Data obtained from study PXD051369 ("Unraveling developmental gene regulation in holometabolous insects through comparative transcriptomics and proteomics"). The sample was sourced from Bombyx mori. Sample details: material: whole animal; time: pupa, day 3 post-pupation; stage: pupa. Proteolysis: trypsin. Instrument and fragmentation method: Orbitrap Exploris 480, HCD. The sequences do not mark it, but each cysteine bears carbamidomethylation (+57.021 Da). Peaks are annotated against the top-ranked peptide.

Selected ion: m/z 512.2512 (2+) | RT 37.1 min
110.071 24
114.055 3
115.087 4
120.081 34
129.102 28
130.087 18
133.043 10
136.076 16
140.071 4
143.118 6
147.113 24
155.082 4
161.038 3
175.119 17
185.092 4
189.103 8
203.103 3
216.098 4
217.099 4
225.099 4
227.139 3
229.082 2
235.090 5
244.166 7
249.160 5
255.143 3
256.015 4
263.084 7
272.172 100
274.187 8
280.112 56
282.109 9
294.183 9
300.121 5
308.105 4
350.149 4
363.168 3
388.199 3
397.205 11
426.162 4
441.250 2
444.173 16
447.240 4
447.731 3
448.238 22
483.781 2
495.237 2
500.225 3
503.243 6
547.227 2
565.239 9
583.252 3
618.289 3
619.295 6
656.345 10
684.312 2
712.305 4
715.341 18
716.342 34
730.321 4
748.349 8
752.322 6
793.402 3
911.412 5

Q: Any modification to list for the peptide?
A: None.

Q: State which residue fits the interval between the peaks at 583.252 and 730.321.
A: The separation is 147.069, consistent with phenylalanine (F) at residue mass 147.068.

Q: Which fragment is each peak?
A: 147.113 [y1] | 294.183 [y2] | 441.250 [y3] | 656.345 [y5] | 793.402 [y6] | 397.205 [y6++] | 447.731 [y7++] | 583.252 [b5] | 730.321 [b6] | 129.102 [y1-H2O] | 130.087 [y1-NH3] | 388.199 [y6-H2O++] | 350.149 [b3-H2O] | 565.239 [b5-H2O] | 712.305 [b6-H2O] | 203.103 [a2] | 503.243 [p-H2O++] | 363.168 [internal SQF] | 500.225 [internal HSQF] | 110.071 [imm(H)] | 120.081 [imm(F)]

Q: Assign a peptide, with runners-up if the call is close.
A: ETHSQFFK, 99%